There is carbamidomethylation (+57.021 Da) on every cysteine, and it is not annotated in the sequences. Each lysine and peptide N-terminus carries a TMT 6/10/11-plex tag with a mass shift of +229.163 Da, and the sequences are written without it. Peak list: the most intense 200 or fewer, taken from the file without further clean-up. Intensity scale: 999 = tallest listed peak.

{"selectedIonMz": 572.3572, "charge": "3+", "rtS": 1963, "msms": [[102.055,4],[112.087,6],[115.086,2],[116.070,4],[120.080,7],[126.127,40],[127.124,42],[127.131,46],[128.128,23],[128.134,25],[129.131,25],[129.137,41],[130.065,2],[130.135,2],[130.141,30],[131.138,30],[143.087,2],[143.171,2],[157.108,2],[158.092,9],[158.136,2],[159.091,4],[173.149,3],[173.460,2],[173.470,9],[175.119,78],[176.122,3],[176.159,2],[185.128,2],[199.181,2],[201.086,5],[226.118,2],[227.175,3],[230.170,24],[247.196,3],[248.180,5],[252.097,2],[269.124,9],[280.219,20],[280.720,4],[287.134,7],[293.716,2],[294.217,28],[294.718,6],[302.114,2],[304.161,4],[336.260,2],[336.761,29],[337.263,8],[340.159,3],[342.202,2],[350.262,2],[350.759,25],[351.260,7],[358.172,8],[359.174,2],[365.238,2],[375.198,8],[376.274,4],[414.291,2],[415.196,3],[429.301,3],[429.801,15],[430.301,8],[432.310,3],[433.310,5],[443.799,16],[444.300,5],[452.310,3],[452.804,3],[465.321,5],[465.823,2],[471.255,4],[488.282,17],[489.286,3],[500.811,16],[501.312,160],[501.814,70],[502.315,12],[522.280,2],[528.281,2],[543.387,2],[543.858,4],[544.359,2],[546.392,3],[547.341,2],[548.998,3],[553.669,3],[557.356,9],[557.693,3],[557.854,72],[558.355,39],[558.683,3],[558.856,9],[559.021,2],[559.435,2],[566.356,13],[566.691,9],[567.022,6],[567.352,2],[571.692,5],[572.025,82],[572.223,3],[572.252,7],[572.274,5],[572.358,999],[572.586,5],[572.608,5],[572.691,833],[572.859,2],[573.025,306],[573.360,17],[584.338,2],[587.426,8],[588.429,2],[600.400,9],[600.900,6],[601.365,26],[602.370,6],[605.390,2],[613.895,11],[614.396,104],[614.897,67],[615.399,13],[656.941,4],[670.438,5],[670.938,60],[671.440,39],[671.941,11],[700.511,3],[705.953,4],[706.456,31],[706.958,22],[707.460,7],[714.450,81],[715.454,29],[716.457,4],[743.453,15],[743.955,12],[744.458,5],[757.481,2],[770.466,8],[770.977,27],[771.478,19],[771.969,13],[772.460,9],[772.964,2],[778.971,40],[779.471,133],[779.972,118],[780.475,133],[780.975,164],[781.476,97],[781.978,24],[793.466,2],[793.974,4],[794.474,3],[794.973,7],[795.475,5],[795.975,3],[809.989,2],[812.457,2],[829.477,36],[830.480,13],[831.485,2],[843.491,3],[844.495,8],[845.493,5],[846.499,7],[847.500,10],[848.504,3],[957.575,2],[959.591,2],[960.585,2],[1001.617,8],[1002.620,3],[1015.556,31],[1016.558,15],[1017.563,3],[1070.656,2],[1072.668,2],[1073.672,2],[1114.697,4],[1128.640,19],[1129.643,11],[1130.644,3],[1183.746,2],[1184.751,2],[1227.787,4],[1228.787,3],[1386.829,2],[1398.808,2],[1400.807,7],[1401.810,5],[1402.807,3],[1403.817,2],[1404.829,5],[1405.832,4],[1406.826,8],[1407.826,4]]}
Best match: KIWDILLAER
Confidence: 99%
Close rivals: none in contention
Mods: only the fixed ones
Precursor mass error: -2.9 ppm
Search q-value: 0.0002
Protein: ABC transporter domain-containing protein (CTHT_0043490, G0S8U8)
Position in protein: 640-649
Species: Chaetomium thermophilum
Measured neutral mass: 1714.050 Da
Assignments: 102.055 is Imm-E, 112.087 is Imm-R-NH3, 126.127 is tag reporter, 127.124 is tag reporter, 127.131 is tag reporter, 128.128 is tag reporter, 128.134 is tag reporter, 129.131 is tag reporter, 129.137 is tag reporter, 130.135 is tag reporter, 130.141 is tag reporter, 131.138 is tag reporter, 157.108 is y1-H2O, 158.092 is y1-NH3, 159.091 is Imm-W, 175.119 is y1, 176.122 is y1 isotope, 185.128 is int. LA, 199.181 is int. IL-CO, 201.086 is int. AE, 227.175 is int. IL, 230.170 is whole tag, 287.134 is y2-NH3, 294.217 is b1^2+, 294.718 is b1^2+ isotope, 302.114 is int. WD, 304.161 is y2, 342.202 is int. DIL, 350.759 is b2^2+, 351.260 is b2^2+ isotope, 358.172 is y3-NH3, 359.174 is y3-NH3 isotope, 375.198 is y3, 415.196 is int. IWD, 443.799 is b3^2+, 444.300 is b3^2+ isotope, 471.255 is y4-NH3, 488.282 is y4, 489.286 is y4 isotope, 501.312 is b4^2+, 501.814 is b4^2+ isotope, 502.315 is b4^2+ 2nd isotope, 528.281 is int. IWDI, 557.854 is b5^2+, 558.355 is b5^2+ isotope, 558.856 is b5^2+ 2nd isotope, 559.435 is a1, 566.356 is parent-H2O^3+, 566.691 is parent-H2O^3+ isotope, 567.022 is parent-H2O^3+ 2nd isotope, 567.352 is parent-H2O^3+ 3rd isotope, 572.358 is parent^3+, 572.691 is parent^3+ isotope, 573.025 is parent^3+ 2nd isotope, 573.360 is parent^3+ 3rd isotope, 584.338 is y5-NH3, 587.426 is b1, 588.429 is b1 isotope, 601.365 is y5, 602.370 is y5 isotope, 605.390 is b6-H2O^2+, 614.396 is b6^2+, 614.897 is b6^2+ isotope, 615.399 is b6^2+ 2nd isotope, 670.938 is b7^2+, 671.440 is b7^2+ isotope, 671.941 is b7^2+ 2nd isotope, 700.511 is b2, 706.456 is b8^2+, 706.958 is b8^2+ isotope, 707.460 is b8^2+ 2nd isotope, 714.450 is y6, 715.454 is y6 isotope, 716.457 is y6 2nd isotope, 770.977 is b9^2+, 771.478 is b9^2+ isotope, 812.457 is y7-NH3, 829.477 is y7, 830.480 is y7 isotope, 831.485 is y7 2nd isotope, 1001.617 is b4, 1002.620 is b4 isotope, 1015.556 is y8, 1016.558 is y8 isotope, 1017.563 is y8 2nd isotope, 1114.697 is b5, 1128.640 is y9, 1129.643 is y9 isotope, 1130.644 is y9 2nd isotope, 1227.787 is b6, 1228.787 is b6 isotope

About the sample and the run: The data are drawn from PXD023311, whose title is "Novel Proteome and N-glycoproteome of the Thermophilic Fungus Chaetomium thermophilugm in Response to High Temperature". The sample was obtained from Thermochaetoides thermophila. The sample: strain: CGMCC 3.17990; material: mycelium; medium: CCM medium; time: 3 days growth; temperature: 30, 50 and 55 °C mixed in one TMT set; fraction: 9. The peptides come from proteins digested with trypsin. Measured on Q Exactive Plus (HCD).